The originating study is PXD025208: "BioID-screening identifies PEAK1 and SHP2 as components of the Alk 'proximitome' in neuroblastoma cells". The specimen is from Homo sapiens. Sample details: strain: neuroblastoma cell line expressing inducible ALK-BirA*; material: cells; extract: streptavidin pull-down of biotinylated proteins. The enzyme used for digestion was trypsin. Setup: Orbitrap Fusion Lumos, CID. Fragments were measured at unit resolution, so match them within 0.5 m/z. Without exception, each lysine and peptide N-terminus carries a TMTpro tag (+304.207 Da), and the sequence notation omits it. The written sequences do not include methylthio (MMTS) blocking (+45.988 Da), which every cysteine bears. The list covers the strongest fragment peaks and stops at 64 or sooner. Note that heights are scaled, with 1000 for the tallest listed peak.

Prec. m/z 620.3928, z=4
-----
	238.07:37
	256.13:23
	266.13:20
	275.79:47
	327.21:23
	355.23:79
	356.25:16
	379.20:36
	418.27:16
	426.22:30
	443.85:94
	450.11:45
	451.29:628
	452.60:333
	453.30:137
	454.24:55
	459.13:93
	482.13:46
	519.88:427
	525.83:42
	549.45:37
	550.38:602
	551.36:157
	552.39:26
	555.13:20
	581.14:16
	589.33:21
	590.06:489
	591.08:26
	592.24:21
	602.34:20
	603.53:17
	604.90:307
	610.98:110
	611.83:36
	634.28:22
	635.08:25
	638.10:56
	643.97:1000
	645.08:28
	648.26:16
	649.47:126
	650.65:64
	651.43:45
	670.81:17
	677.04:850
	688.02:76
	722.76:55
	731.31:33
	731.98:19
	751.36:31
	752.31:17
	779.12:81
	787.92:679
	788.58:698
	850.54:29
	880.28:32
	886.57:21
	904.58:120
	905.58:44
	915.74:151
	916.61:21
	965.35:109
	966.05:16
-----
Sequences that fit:
  IQAEKPVSIPSAVVK (99%)
PTMs: only the fixed ones | Formula: C95[13C]21H199N21[15N]6O30 | Intensity explained: 39% | Protein's organism: Homo sapiens | Measured neutral mass: 2477.542 Da | Order not shown by the fragments: I1-K5, P6-I9, P10-S11
Annotation:
451.29,y1+
550.38,y2+
551.36,y2+ isotope
589.33,a3+
590.06,b5++
649.47,y3+
650.65,y3+ isotope
779.12,b9-H2O++
787.92,b9++
880.28,b11++
886.57,y6-H2O+
904.58,y6+
905.58,y6+ isotope
915.74,b12++
965.35,b13++